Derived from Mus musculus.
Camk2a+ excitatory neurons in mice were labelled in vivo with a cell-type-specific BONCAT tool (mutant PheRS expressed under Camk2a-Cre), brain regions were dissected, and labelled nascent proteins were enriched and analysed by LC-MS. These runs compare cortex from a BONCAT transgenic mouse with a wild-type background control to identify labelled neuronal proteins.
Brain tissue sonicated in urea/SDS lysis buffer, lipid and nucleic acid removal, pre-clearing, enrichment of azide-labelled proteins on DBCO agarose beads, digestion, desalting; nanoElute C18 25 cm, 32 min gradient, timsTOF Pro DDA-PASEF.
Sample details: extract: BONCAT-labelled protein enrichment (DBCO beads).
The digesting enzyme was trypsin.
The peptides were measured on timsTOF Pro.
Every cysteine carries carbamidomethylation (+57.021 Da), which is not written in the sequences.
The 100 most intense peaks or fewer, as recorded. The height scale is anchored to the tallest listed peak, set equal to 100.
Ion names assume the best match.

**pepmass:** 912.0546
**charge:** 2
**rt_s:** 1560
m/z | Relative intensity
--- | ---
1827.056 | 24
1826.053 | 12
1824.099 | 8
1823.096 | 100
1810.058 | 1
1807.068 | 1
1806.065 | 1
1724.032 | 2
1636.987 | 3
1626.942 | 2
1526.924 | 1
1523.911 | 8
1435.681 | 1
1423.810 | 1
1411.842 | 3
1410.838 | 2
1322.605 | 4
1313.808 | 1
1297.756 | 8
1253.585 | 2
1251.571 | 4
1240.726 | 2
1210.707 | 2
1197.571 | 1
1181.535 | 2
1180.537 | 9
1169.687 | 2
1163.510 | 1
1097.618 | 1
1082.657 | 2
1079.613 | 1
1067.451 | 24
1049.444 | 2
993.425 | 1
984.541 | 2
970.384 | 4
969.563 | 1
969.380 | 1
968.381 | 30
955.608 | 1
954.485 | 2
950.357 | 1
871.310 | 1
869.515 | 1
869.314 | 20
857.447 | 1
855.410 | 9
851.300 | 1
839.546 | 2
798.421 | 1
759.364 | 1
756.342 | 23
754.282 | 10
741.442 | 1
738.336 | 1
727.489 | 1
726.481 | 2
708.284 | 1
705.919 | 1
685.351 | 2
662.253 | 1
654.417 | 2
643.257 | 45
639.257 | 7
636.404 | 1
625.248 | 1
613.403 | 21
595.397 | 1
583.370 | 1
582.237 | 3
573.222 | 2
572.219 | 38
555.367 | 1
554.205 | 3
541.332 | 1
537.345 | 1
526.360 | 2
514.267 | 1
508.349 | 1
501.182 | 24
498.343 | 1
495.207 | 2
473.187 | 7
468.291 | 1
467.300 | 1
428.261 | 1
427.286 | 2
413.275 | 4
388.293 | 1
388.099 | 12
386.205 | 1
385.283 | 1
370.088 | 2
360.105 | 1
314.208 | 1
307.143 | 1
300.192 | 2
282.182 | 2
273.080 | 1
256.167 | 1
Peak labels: 282.182 -> b3-H2O, 300.192 -> b3, 385.283 -> a4, 388.293 -> y3, 413.275 -> b4, 498.343 -> y4-H2O, 508.349 -> b5-H2O, 526.360 -> b5, 613.403 -> y5, 636.404 -> b7-H2O, 654.417 -> b7, 705.919 -> y13²⁺, 726.481 -> y6, 727.489 -> y6 iso1, 741.442 -> b8, 869.515 -> b9, 984.541 -> b10, 1079.613 -> b11-H2O, 1082.657 -> y9, 1097.618 -> b11, 1169.687 -> y10, 1210.707 -> b12, 1240.726 -> y11, 1297.756 -> y12, 1410.838 -> y13, 1411.842 -> y13 iso1, 1523.911 -> y14, 1636.987 -> y15, 1724.032 -> y16, 1823.096 -> p, 1824.099 -> p iso1
ID: VSILIGASQDLIPQLKK - 90%
Chemical formula: C83H147N21O24 | Monoisotopic mass: 1822.0928 Da | Precursor mass error: +1.0 ppm | Matched intensity: 34% | Bonds covered: 13 of 16 | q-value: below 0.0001 | Precursor neutral mass: 1822.095 Da